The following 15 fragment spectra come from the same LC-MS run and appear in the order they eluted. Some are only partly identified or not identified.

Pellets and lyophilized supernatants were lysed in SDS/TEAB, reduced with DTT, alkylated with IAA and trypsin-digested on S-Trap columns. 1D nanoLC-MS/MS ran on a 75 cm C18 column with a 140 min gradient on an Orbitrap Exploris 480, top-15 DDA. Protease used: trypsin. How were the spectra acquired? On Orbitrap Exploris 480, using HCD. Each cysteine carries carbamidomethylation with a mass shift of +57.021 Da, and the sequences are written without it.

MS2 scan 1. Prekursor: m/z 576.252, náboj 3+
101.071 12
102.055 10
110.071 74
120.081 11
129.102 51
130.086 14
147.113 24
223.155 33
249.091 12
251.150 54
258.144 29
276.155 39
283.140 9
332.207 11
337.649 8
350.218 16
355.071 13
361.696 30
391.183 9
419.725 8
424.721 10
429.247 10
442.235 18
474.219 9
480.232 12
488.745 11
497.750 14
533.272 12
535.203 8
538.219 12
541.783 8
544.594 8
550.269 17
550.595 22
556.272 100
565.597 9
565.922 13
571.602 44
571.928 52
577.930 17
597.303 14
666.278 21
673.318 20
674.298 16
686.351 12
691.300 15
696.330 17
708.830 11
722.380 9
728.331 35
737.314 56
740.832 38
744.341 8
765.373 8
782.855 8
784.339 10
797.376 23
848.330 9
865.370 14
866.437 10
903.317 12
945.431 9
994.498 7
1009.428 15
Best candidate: TPGEAEM(+15.99)EGLYEQEK [leaning, 70%]
Ion assignments:
mz,ion
147.11,y1
276.16,y2
696.33,y5
866.44,y7
129.10,y1-H2O
130.09,y1-NH3
258.14,y2-H2O
101.07,imm. Q
102.06,imm. E

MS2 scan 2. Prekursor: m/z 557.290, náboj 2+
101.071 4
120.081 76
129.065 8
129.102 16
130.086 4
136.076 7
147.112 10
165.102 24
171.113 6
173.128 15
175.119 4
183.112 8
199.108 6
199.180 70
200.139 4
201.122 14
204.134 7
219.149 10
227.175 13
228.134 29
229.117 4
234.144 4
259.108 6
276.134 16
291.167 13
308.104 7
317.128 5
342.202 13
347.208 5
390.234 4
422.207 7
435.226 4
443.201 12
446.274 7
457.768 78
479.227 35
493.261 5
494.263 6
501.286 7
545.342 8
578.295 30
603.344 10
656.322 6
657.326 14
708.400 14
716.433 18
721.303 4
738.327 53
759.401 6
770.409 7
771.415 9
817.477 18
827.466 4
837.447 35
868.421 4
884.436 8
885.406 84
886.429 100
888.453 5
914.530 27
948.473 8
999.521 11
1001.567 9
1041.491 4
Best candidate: unassigned
Seems to contain ions of: AGVFCVGMGSK/2 at m/z 556.77, with b2 129.07, y1 147.11, b3 228.13, y2 234.14, y3 291.17, y4 422.21, y5 479.23, y6 578.30, y7 738.33, y10 1041.49

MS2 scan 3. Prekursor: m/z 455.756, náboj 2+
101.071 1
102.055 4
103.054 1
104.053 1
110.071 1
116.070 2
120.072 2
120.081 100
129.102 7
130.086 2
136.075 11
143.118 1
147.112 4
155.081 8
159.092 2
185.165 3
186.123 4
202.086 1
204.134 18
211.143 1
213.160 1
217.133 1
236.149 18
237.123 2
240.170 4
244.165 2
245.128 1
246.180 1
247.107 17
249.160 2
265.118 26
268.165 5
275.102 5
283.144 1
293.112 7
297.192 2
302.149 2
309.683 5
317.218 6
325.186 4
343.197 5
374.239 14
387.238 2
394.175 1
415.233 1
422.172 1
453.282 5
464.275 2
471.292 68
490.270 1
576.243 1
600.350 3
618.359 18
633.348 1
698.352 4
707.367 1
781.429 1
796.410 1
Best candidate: VLSMYLGK [tentative, 55%]
Ion assignments:
mz,ion
147.11,y1
204.13,y2
317.22,y3
698.35,y6
213.16,b2
129.10,y1-H2O
130.09,y1-NH3
186.12,y2-H2O
185.17,a2
104.05,imm. M
136.08,imm. Y

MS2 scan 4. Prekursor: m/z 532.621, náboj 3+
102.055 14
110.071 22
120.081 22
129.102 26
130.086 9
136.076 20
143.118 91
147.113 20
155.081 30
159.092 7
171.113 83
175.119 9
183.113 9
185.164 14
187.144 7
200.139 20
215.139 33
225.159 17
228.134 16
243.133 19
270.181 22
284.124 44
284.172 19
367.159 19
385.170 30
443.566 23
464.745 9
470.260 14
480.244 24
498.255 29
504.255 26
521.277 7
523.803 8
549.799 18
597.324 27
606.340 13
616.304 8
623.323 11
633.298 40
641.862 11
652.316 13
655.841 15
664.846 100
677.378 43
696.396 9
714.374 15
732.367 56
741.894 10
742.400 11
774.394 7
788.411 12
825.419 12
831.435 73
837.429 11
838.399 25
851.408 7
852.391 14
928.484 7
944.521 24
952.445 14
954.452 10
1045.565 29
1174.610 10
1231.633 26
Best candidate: unidentified

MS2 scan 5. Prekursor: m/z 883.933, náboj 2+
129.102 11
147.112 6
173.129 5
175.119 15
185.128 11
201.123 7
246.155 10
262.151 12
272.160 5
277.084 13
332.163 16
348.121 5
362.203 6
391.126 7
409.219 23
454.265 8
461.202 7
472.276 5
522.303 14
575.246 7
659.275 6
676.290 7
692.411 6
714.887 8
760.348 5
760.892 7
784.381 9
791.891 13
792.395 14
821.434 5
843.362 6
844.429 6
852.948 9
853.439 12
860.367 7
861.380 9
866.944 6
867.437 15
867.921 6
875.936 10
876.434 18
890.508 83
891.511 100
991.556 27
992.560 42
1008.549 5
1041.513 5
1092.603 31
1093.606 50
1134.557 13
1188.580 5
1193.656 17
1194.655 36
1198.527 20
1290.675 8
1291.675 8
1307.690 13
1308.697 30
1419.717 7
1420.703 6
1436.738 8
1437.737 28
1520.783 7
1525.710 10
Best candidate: none found
Seems to contain ions of: LAM(+15.99)ENTTTPTGLIFSR/2 at m/z 884.45, with y1 175.12, b2 185.13, y2 262.15, b3 332.16, y3 409.22, y4 522.30, b5 575.25, y6 692.41, y8 890.51, y9 991.56, y10 1092.60, y11 1193.66, y12 1307.69, y13 1436.74

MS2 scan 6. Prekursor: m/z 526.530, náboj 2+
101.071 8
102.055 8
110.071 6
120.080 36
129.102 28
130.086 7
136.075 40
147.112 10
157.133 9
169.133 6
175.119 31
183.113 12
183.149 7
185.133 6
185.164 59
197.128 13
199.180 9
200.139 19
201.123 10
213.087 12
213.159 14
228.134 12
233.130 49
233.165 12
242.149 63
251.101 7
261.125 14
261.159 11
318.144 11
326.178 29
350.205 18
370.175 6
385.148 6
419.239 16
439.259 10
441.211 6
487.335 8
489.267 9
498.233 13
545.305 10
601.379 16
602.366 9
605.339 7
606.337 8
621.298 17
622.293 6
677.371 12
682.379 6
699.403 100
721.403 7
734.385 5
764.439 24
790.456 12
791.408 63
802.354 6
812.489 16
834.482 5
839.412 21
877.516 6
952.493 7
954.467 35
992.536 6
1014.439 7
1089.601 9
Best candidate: no confident match

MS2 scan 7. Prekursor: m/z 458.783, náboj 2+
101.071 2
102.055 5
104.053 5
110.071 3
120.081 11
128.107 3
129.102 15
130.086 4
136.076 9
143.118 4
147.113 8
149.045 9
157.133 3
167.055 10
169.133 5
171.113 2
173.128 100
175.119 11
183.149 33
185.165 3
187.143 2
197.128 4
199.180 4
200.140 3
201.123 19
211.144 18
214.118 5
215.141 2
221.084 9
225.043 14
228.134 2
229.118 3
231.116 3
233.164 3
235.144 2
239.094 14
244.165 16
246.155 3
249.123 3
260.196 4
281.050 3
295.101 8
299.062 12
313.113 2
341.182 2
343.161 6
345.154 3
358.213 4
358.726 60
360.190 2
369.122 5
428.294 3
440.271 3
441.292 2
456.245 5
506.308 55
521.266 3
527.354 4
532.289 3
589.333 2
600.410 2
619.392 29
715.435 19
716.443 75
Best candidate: SLPLFLAR [leaning, 70%]
Ion assignments:
mz,ion
175.12,y1
246.16,y2
506.31,y4
619.39,y5
716.44,y6
358.73,y6++
201.12,b2
173.13,a2
183.15,LP-CO internal
211.14,LP internal
358.21,PLF internal
120.08,imm. F

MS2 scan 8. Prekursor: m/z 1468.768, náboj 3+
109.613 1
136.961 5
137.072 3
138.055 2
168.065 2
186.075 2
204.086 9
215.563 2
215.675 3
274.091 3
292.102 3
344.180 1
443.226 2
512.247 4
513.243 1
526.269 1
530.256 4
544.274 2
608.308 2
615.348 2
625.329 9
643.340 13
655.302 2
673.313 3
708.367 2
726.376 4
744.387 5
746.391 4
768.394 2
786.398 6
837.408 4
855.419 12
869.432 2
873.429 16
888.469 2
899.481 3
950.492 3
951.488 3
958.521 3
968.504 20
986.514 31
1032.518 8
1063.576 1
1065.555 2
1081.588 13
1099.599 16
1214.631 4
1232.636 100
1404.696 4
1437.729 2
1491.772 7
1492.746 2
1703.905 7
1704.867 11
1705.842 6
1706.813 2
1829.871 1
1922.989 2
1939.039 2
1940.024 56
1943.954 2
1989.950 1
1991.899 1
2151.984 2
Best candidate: unknown

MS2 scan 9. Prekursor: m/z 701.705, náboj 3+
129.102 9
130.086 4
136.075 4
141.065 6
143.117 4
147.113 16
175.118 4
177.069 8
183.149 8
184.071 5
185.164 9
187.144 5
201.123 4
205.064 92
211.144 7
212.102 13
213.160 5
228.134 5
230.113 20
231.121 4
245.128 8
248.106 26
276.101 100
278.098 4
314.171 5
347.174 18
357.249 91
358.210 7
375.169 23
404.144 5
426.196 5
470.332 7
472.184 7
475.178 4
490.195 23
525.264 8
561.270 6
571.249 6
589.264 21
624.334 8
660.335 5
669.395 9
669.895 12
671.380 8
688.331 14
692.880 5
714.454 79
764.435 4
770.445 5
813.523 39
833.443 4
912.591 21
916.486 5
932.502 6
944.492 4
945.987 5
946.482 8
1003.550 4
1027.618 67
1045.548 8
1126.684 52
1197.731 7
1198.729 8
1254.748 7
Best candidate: no confident match
Seems to contain ions of: M(+15.99)GAVDVVPFIPIK/2 at m/z 701.40, with y1 147.11, b2 205.06, b3 276.10, y3 357.25, b4 375.17, y4 470.33, b5 490.20, b6 589.26, b7 688.33, y6 714.45, y7 813.52, y8 912.59, y9 1027.62, y10 1126.68, y11 1197.73, y12 1254.75

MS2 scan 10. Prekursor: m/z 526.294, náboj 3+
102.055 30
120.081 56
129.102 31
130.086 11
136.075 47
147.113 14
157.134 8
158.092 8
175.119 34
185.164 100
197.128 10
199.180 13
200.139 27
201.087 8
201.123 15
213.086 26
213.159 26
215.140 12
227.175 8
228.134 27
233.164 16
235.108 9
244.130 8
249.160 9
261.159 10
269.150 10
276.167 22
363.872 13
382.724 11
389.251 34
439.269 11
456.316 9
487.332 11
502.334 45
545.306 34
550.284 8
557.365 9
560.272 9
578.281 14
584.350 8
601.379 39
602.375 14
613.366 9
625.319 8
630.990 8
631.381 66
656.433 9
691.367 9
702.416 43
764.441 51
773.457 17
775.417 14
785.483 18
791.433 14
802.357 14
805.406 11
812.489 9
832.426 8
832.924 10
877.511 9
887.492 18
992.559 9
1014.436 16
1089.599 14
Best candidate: not identified
Seems to contain ions of: FSETLLNAAELITR/3 at m/z 526.62, with y1 175.12, b2 235.11, y2 276.17, y3 389.25, y4 502.33, b5 578.28, y5 631.38, b6 691.37, y6 702.42, y7 773.46, b7 805.41, y8 887.49

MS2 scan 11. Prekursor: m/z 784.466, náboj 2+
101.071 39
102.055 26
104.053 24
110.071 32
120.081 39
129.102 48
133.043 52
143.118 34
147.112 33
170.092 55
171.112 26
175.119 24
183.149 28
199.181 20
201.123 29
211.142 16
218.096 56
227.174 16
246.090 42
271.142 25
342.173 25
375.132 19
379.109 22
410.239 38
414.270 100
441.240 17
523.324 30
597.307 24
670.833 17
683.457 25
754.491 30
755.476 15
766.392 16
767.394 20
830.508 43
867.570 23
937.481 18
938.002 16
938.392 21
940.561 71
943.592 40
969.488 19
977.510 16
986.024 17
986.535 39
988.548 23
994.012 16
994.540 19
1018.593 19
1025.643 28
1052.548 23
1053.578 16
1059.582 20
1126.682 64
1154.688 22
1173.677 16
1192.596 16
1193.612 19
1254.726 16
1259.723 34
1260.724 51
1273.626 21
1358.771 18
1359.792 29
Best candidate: unknown

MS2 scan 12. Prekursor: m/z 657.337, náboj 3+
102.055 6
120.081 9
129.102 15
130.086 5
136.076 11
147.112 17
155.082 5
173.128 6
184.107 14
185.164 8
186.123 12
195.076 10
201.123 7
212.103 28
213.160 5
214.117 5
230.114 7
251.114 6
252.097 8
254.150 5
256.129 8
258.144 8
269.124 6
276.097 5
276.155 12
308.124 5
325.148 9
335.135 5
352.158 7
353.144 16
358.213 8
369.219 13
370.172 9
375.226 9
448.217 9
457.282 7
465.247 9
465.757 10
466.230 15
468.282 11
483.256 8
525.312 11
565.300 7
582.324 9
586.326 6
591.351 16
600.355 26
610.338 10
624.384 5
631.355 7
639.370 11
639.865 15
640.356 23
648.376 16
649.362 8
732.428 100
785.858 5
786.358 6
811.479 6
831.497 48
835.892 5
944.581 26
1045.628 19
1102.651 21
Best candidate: unknown

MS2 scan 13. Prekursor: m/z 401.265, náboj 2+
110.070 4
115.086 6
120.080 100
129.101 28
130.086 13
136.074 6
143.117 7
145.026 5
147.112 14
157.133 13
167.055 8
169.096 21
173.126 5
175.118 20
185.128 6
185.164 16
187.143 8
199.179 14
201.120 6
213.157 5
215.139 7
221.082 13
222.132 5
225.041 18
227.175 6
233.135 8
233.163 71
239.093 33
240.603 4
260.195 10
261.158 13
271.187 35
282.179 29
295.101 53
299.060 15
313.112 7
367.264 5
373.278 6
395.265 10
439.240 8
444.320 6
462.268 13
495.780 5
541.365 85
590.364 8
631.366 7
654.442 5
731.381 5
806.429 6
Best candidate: FLPAILK [fairly confident, 95%]
Cleavages seen: 6 of 6; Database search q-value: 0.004
Ion assignments:
mz,ion
147.11,y1
260.20,y2
373.28,y3
444.32,y4
541.37,y5
271.19,y5++
654.44,y6
261.16,b2
129.10,y1-H2O
130.09,y1-NH3
233.16,a2
157.13,AI-CO internal
169.10,PA internal
185.13,AI internal
199.18,IL-CO internal
227.18,IL internal
282.18,LPA internal
395.27,LPAI internal
120.08,imm. F

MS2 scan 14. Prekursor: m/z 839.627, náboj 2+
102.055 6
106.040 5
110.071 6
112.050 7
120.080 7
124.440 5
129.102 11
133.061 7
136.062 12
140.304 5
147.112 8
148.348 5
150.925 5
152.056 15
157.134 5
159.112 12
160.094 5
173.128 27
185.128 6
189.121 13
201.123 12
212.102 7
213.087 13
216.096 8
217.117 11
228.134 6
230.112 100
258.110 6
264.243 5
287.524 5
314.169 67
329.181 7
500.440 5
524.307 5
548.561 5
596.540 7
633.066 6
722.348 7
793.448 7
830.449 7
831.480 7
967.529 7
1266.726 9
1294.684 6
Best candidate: no peptide assigned

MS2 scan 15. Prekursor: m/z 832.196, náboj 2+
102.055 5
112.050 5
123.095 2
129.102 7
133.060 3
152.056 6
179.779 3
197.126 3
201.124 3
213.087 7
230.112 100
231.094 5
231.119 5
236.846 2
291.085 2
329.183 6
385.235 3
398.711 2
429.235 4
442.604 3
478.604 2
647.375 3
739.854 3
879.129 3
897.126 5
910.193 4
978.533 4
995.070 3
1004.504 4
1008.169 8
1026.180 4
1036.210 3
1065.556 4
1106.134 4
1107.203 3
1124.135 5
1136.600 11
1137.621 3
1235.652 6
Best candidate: unidentified